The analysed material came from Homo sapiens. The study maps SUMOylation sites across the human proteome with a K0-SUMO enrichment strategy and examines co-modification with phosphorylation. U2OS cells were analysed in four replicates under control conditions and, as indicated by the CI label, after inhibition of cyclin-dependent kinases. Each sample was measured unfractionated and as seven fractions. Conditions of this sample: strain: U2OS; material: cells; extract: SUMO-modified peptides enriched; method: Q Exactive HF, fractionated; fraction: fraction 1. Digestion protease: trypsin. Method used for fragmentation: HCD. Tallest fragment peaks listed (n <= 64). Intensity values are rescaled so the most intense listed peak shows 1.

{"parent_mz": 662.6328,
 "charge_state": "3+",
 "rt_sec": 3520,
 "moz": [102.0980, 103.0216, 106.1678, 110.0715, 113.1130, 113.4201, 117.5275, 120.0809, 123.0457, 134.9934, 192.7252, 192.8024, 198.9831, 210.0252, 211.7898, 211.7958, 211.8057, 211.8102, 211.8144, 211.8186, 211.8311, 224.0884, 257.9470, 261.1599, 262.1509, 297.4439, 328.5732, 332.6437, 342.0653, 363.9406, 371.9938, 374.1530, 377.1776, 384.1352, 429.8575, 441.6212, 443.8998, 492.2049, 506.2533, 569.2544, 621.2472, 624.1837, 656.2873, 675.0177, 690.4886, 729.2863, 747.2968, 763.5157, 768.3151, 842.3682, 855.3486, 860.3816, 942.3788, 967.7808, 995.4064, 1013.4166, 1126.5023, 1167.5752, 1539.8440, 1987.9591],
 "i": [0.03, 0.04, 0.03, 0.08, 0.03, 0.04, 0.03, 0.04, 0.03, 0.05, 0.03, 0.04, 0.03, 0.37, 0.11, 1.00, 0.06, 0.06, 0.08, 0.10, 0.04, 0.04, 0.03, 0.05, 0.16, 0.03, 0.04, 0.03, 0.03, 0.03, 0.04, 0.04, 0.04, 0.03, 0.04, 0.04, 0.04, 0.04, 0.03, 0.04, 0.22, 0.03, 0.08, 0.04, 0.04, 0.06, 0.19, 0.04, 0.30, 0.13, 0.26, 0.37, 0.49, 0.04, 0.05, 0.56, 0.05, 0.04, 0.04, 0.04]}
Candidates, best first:
1) QEISEC[Carbamidomethyl]LIASSFEDDSR	99%
PTMs: carbamidomethylation on C6
Molecular formula: C81H128N22O34S
Calculated monoisotopic mass: 1984.8684 Da
Intensity explained: 48%
Bonds covered: 10 of 16
Observed mass: 1984.877 Da
Assigned peaks:
120.0809: imm F
262.1509: y2+
377.1776: y3+
492.2049: y4+
569.2544: b5-H2O+
621.2472: y5+
729.2863: b6-H2O+
747.2968: b6+
768.3151: y6+
842.3682: b7-H2O+
855.3486: y7+
860.3816: b7+
942.3788: y8+
995.4064: y9-H2O+
1013.4166: y9+
1126.5023: y10+